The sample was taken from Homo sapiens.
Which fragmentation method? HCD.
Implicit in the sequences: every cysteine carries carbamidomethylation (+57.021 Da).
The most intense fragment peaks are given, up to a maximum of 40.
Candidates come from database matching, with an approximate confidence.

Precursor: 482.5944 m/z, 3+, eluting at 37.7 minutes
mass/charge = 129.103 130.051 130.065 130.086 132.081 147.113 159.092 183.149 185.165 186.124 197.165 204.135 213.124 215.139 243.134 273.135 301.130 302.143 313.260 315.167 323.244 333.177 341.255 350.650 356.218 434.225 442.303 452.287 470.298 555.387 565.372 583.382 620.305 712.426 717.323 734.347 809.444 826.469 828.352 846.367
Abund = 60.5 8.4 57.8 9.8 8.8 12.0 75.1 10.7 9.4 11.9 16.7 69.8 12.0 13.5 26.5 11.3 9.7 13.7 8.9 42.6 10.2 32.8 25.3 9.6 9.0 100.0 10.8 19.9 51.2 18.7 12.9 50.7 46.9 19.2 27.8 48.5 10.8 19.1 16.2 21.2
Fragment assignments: 147.113 y1; 204.135 y2; 333.177 y3; 434.225 y4; 620.305 y5; 734.347 y6; 341.255 b3; 470.298 b4; 583.382 b5; 712.426 b6; 826.469 b7; 129.103 y1-H2O; 130.086 y1-NH3; 186.124 y2-H2O; 315.167 y3-H2O; 302.143 y5-NH3 2+; 717.323 y6-NH3; 846.367 y7-NH3; 323.244 b3-H2O; 452.287 b4-H2O; 565.372 b5-H2O; 809.444 b7-NH3; 313.260 a3; 442.303 a4; 555.387 a5; 215.139 internal IE-CO; 243.134 internal IE; 273.135 internal NW-CO; 301.130 internal NW; 356.218 internal IEL; 159.092 imm(W)
Interpretation: KVIELENWTEGK
Estimated probability: 0.99
PTMs: none | Calculated monoisotopic mass: 1444.7562 Da | Bonds covered: 9 of 11 | Measured neutral mass: 1444.761 Da